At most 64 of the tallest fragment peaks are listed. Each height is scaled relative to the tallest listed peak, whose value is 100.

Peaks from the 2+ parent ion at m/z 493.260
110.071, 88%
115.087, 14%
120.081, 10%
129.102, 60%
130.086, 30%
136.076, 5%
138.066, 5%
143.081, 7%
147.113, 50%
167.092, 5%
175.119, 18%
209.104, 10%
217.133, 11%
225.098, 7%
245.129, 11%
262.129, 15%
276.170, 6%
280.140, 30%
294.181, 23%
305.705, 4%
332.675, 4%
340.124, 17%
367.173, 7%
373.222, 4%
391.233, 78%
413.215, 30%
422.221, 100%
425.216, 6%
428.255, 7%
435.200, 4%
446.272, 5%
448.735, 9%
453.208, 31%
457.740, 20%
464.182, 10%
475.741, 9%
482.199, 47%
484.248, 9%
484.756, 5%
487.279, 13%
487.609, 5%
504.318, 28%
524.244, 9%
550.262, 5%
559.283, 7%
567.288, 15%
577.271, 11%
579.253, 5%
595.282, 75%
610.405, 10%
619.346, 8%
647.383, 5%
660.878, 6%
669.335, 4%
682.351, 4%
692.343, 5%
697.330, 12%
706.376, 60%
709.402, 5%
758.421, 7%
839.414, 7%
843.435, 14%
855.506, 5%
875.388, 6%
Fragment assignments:
mz,ion
110.071,immonium H
115.087,a2
120.081,immonium F
129.102,y1-H2O
130.086,y1-NH3
143.081,b2
147.113,y1
209.104,int AH
217.133,int PF-CO
225.098,int HS
245.129,int PF
262.129,b3-H2O
276.170,y2-H2O
280.140,b3
294.181,y2
340.124,int HSD
367.173,b4
373.222,y3-H2O
391.233,y3
413.215,y7-H2O^2
422.221,y7^2
448.735,y8-H2O^2
453.208,int HSDI
457.740,y8^2
482.199,b5
484.248,precursor-H2O^2
504.318,y4
567.288,a6
577.271,b6-H2O
595.282,b6
619.346,y5
706.376,y6
843.435,y7
Suggested sequence: AAHSDIPFK, firm
PTMs: none | Molecular formula: C45H68N12O13 | Theoretical neutral mass: 984.5029 Da | Cleavages seen: 8 of 8 | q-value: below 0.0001 | Protein: Beta-ketoacyl-[acyl-carrier-protein] synthase III (fabH, B2UPJ0) | Observed mass: 984.505 Da | Order not fixed by the main ion series: none

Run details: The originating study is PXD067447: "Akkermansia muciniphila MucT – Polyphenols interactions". Species sampled: Akkermansia muciniphila ATCC BAA-835. The sample: strain: MucT (ATCC BAA-835); material: cells; medium: basal medium; treatment: vehicle control; time: 21 h. The proteins underwent trypsin digestion. For these measurements the instrument was Orbitrap Exploris 480 and fragmentation was done by HCD.